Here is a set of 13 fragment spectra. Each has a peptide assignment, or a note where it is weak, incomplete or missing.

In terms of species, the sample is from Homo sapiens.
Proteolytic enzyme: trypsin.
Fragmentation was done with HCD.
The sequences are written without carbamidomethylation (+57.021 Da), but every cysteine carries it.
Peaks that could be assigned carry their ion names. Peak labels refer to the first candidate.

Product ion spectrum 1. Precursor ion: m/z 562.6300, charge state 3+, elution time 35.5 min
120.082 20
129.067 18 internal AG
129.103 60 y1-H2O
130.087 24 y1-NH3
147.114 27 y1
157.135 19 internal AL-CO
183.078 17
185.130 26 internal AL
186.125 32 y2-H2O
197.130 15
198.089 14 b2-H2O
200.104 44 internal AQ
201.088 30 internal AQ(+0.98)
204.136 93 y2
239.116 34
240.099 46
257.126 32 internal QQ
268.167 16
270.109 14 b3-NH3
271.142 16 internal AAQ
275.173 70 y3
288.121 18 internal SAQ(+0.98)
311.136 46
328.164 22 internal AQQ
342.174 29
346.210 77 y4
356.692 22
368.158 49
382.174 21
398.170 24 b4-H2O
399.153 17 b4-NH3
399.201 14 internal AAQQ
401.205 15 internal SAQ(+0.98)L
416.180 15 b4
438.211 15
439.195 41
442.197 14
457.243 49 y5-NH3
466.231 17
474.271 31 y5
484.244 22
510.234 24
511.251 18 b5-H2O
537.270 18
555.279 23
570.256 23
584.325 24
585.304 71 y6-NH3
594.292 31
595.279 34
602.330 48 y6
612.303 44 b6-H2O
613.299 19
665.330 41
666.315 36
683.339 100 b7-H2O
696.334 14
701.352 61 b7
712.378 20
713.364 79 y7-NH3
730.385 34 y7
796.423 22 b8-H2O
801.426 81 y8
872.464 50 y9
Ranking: {"QSAQ(+0.98)LTALAAQQQAAGK": 0.55, "Q(+0.98)SAQLTALAAQQQAAGK": 0.35}
Positional isomers that this scan does not fully resolve.

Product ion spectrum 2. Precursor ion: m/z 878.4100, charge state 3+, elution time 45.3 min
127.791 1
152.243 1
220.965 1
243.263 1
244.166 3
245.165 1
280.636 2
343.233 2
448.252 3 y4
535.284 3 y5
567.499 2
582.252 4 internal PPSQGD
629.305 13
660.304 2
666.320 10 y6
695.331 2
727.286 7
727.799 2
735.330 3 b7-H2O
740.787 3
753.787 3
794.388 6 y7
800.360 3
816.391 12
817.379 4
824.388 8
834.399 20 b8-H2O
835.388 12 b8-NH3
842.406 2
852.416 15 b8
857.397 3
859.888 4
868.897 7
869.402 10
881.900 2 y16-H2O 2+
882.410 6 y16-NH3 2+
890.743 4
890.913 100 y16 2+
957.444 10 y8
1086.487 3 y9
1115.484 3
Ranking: {"TTTYTQGVPPSQGDLEYQMSTTAR isolated at M+1": 0.90}

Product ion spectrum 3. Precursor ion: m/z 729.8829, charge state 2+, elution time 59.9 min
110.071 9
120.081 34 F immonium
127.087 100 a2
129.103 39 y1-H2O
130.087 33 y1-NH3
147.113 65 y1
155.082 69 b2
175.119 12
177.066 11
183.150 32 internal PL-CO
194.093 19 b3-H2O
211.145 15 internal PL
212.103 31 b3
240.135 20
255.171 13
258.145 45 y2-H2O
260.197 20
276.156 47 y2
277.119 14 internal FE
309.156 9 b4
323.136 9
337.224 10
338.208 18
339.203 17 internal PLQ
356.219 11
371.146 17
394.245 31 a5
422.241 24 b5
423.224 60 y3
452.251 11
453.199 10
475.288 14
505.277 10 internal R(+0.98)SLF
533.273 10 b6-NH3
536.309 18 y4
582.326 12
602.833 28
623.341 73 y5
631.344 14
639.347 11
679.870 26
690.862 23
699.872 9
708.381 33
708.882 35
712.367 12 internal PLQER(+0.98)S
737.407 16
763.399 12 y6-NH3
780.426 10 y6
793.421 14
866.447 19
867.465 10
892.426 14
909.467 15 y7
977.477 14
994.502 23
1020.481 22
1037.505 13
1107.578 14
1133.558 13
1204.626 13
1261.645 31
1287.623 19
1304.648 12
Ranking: {"GPGPLQER(+0.98)SLFEK": 0.99}

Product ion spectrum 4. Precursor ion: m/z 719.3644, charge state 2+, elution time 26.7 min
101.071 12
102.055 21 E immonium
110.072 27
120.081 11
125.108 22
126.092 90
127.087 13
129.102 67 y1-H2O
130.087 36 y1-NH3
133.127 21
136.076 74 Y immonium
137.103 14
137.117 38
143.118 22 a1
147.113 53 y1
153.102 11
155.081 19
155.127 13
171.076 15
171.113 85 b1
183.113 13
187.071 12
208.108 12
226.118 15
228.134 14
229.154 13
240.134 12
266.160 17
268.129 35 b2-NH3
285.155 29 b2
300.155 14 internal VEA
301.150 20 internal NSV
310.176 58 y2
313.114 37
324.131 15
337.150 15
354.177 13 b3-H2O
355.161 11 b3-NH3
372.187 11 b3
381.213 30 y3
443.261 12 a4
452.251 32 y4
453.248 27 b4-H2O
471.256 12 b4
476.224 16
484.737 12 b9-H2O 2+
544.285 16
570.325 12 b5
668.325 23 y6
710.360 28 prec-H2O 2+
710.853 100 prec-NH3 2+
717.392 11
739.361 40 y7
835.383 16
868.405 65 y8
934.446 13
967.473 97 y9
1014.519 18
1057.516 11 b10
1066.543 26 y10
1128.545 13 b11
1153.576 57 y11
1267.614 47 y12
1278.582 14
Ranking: {"(+42.01)-KNSVVEASEAAYK": 0.99}

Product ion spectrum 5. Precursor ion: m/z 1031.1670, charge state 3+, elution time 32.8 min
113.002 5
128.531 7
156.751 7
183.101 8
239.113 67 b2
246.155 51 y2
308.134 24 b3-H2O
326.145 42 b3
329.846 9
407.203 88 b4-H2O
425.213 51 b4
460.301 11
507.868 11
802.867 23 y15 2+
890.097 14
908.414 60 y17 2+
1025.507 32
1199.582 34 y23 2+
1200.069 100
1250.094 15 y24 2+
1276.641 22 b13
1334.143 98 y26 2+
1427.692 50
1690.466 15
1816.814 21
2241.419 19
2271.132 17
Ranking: {"THSVPATPTSTPVPNPEAESSSKEGELDAR": 0.90}

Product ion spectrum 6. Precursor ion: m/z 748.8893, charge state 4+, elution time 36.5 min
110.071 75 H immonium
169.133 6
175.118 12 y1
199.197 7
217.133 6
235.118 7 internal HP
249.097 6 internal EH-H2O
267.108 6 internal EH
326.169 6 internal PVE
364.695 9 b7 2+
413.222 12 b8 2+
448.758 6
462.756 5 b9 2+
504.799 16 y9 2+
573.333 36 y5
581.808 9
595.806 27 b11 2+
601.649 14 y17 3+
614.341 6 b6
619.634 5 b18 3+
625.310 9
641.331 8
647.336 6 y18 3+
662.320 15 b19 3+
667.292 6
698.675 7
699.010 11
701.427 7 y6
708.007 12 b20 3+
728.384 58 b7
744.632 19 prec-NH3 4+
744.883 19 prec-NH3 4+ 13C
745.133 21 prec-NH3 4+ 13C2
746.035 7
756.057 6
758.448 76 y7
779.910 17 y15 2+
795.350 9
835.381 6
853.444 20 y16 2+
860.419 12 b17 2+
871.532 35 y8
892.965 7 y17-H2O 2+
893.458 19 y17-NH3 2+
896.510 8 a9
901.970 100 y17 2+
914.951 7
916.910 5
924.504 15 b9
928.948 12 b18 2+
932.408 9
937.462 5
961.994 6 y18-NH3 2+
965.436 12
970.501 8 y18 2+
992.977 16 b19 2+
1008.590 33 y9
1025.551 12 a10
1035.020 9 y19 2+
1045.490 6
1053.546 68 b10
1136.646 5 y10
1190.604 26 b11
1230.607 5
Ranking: {"VRGVAMNPVEHPFGGGNHQHIGKPSTIR": 0.99}

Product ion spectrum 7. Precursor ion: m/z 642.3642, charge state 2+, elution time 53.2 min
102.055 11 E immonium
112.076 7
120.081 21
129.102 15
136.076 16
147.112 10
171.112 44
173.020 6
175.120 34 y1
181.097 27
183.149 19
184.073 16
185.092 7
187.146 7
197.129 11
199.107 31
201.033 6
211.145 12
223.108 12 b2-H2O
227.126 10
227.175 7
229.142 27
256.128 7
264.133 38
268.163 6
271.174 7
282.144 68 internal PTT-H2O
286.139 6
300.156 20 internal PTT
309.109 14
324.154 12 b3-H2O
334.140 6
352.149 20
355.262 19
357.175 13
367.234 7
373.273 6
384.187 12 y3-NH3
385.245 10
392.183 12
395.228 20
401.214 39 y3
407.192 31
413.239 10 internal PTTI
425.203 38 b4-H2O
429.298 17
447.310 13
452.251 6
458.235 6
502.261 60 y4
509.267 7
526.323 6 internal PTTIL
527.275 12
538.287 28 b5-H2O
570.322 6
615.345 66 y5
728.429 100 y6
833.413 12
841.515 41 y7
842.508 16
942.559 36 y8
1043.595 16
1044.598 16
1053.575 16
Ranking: {"(+42.01)-TPTTILLTPER": 0.99}

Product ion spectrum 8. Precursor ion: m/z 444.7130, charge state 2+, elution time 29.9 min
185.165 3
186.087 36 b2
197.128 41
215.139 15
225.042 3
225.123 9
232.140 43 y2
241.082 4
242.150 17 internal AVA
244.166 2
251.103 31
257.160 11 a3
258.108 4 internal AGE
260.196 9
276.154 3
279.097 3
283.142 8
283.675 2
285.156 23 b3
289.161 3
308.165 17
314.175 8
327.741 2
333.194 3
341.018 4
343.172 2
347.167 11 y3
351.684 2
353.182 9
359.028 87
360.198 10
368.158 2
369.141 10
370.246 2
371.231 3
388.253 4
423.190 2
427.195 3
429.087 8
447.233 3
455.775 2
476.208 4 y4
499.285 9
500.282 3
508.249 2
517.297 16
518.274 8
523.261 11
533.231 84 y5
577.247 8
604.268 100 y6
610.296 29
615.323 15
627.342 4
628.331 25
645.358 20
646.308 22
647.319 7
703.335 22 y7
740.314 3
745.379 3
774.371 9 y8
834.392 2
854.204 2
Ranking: {"(+43.01)-AAVAGEDGR": 0.99}

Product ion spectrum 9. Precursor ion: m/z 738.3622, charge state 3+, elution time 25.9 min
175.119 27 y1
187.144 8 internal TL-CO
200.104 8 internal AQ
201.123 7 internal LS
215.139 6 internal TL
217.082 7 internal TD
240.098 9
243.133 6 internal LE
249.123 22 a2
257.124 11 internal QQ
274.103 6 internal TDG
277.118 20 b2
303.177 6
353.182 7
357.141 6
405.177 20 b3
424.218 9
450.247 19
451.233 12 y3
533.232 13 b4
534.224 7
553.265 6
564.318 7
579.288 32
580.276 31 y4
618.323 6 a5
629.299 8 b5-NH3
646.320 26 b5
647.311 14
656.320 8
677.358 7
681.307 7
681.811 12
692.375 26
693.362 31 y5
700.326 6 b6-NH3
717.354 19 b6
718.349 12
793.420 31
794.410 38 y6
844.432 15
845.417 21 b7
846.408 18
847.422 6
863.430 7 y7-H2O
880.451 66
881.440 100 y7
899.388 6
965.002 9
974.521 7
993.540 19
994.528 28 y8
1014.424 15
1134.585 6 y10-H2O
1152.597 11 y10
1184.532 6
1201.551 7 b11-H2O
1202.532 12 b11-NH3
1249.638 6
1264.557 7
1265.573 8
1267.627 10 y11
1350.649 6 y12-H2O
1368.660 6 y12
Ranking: {"FEQQLAQTDGTLSTLEFQ(+0.98)R": 0.99}

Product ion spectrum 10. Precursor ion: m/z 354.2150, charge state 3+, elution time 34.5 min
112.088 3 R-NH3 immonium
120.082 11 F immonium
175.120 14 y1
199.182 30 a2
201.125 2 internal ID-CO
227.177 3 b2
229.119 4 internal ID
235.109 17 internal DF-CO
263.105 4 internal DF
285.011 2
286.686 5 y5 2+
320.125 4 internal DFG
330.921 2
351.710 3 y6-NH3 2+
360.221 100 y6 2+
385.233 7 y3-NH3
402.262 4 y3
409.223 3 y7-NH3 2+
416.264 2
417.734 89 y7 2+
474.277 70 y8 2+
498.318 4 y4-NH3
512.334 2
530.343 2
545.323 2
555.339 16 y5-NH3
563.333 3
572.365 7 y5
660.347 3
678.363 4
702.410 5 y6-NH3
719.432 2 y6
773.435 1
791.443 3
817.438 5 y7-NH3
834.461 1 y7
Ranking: {"LIDFGLARR": 0.50, "IIDFGLARR": 0.50}
The sequence fits with Ile and with Leu.

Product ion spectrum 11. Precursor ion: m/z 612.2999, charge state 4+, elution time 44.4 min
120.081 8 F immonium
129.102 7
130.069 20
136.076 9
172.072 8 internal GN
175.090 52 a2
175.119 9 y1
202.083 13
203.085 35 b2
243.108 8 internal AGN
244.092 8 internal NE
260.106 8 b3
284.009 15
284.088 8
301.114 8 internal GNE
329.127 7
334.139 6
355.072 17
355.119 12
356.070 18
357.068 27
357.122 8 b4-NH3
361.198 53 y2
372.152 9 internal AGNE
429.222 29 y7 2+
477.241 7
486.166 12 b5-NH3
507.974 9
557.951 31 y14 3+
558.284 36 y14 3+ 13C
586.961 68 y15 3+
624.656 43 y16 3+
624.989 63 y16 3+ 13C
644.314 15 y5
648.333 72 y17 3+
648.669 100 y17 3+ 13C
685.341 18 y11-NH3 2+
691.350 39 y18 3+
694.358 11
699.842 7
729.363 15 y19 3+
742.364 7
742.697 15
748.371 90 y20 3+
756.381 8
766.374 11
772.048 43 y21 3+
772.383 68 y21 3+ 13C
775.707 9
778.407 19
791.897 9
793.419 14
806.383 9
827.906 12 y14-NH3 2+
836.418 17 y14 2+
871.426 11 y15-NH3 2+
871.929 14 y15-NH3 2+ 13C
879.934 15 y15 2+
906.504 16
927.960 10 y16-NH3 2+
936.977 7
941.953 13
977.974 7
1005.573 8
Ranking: {"MAGNEALSPTSPFREGRPGEWR isolated at M+1": 0.90}

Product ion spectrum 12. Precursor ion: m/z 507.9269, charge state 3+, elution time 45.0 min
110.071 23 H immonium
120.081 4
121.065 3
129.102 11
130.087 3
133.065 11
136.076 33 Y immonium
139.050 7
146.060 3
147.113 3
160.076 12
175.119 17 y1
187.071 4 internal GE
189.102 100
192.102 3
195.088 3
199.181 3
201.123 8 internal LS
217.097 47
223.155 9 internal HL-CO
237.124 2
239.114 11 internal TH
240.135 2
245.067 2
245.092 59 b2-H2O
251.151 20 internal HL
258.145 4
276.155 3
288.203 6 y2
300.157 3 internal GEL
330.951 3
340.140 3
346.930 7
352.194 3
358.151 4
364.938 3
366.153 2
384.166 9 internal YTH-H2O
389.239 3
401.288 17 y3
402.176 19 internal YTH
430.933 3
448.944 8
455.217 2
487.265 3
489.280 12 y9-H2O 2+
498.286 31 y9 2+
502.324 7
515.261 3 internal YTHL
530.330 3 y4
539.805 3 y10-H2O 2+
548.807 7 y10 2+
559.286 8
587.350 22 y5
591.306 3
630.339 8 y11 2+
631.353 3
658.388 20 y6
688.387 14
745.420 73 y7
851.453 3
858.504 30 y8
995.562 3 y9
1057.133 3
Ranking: {"(+42.01)-YGYTHLSAGELLR": 0.99}

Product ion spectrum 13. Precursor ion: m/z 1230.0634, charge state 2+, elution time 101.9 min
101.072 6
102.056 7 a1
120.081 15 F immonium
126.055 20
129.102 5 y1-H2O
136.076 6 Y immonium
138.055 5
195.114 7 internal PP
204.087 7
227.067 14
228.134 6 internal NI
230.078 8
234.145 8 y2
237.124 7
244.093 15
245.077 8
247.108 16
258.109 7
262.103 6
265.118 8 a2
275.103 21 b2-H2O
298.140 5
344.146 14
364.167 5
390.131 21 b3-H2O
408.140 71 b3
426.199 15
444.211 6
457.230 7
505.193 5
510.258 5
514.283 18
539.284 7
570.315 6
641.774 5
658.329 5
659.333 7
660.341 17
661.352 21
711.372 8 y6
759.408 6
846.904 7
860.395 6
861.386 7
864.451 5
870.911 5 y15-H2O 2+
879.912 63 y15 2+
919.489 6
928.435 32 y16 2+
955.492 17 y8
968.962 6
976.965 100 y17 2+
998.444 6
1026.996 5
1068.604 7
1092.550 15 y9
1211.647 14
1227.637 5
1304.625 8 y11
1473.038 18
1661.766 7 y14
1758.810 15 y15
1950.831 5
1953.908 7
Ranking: {"(+42.01)-SYDVPPPPMEPDHPFYSNISK": 0.99}